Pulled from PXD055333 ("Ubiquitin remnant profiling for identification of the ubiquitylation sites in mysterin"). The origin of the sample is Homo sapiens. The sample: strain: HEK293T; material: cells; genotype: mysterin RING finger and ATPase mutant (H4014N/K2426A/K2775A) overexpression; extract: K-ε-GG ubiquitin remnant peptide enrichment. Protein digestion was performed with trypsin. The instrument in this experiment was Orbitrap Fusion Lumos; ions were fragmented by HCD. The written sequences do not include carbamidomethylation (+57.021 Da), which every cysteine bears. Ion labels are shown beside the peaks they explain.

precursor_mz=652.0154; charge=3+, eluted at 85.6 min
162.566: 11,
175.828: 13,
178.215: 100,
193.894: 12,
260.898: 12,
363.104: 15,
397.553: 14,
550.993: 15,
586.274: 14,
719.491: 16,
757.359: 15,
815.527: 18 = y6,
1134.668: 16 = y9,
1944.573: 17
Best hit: NFTTEQVTAM[Oxidation]LLSK[GG]LK (prob. 50%); else NFTTEQVTAM[Oxidation]LLSKLK[GG] (prob. 10%)
Observed mass: 1953.024 Da